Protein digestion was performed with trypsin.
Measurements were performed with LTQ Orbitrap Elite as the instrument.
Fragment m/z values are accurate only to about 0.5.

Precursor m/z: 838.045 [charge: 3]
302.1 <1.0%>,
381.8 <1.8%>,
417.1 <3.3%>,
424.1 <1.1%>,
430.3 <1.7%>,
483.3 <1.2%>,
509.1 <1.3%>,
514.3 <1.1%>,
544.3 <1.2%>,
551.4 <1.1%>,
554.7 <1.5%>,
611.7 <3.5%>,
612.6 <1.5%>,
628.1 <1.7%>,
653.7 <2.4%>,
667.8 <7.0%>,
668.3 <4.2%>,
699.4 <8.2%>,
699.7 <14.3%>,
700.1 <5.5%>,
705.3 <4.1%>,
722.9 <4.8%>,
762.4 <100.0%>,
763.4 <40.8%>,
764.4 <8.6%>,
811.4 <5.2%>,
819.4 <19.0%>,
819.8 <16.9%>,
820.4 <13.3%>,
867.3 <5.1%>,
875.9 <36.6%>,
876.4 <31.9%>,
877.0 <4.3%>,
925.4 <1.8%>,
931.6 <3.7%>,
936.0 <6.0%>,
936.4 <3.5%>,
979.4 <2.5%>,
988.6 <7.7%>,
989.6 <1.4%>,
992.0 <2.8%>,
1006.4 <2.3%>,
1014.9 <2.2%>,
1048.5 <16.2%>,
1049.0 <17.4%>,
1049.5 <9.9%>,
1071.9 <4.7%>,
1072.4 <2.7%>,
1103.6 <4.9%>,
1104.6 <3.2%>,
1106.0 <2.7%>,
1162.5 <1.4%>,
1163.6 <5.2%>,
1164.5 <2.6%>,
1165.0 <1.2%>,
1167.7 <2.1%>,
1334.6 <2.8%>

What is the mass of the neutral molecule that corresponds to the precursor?
2511.113 Da, found by subtracting 1.00728 from the m/z and multiplying the difference by 3.

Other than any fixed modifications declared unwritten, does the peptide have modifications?
No modifications to list.

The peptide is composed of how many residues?
The peptide has 22 residues.

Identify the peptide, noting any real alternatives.
DADDPQSSHDFGHDLIPYMVPR
Confidence: 0.99

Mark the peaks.
y6 762.4, y8 988.6, y9 1103.6, y12++ 722.9, y16++ 936.0, y18++ 1048.5, y18+++ 699.7, y19++ 1106.0, y20++ 1163.6, b4 417.1, b13++ 705.3, b15++ 819.4, b16++ 875.9, y6 isotope 763.4, y8 isotope 989.6, y9 isotope 1104.6